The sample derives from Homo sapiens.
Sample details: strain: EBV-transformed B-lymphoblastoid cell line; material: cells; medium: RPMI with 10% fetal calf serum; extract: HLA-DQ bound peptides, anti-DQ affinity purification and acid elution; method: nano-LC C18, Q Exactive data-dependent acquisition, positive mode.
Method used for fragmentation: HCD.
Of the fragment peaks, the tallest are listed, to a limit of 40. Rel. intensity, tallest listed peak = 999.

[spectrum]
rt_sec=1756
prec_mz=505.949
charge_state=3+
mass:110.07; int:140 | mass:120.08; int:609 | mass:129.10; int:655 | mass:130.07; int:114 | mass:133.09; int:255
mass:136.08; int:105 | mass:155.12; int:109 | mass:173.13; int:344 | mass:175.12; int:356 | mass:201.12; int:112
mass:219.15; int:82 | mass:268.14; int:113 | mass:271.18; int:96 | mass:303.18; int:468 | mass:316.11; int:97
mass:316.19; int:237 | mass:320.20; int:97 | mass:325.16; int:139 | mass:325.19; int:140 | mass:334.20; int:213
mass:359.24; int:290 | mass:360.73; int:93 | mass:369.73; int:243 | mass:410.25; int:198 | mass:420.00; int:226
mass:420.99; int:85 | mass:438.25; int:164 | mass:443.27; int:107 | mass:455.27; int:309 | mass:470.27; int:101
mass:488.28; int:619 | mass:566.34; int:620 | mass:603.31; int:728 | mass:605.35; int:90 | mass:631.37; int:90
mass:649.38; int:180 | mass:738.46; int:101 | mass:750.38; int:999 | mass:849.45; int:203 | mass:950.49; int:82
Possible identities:
1. (pyro)-QRGLKTVFDEAIR (prob. 0.99)
Matched intensity: 64%; Bonds covered: 10 of 12; Order not fixed by the main ion series: Q1-R2, A11-I12
Ion assignments: {"175.12": "y(1)+", "359.24": "y(3)+", "488.28": "y(4)+", "603.31": "y(5)+", "750.38": "y(6)+", "849.45": "y(7)+", "950.49": "y(8)+", "268.14": "b(2)+", "325.16": "b(3)+", "438.25": "b(4)+", "566.34": "b(5)+", "334.20": "b(6)++", "271.18": "y(2)-NH3+", "470.27": "y(4)-H2O+", "649.38": "b(6)-H2O+", "325.19": "b(6)-H2O++", "410.25": "a(4)+", "173.13": "internal-TV-CO", "201.12": "internal-TV", "316.11": "internal-DEA", "120.08": "imm(F)"}